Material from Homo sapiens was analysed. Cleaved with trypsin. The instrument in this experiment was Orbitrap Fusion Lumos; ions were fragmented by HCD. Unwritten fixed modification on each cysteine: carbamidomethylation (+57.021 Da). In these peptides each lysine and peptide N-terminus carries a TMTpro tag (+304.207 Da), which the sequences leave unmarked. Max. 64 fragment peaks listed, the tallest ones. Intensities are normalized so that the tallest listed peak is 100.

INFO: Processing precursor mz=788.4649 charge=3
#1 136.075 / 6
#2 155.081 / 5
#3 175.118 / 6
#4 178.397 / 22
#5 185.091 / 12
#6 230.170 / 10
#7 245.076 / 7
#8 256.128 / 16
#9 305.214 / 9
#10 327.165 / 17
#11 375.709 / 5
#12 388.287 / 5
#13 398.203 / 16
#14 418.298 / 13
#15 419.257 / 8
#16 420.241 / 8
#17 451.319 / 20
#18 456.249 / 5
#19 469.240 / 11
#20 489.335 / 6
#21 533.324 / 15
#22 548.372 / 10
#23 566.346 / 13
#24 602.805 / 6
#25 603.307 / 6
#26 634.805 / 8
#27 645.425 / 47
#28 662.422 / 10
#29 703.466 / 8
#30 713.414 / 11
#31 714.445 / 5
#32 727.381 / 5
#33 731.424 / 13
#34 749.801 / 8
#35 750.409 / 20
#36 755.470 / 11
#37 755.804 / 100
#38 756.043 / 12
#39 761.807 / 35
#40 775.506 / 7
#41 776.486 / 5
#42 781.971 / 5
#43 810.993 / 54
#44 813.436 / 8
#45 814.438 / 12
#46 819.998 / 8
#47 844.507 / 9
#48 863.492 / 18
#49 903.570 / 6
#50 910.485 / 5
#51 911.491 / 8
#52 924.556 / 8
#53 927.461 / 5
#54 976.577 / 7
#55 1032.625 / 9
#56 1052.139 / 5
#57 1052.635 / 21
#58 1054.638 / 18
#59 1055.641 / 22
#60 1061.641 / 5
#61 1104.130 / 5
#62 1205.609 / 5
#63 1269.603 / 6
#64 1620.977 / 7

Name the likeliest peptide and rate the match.
IATISLESKS(+79.97)PPK
ID confidence: 98%

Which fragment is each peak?
305.214 is cleaved tag; 398.203 is y4-NH3++; 418.298 is b1; 451.319 is y1; 489.335 is b2; 548.372 is y2; 645.425 is y3; 703.466 is b4; 714.445 is y4-H3PO4; 755.804 is precursor-H3PO4+++; 776.486 is b9++; 781.971 is y9-H3PO4++; 810.993 is b10-H3PO4++; 924.556 is y12-H3PO4++; 1032.625 is b7; 1620.977 is b10-H3PO4

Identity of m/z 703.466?
The signal at m/z 703.466 corresponds to b4, namely the first 4 residues (IATI), charge 1+.

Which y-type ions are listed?
y1, y2 and y3.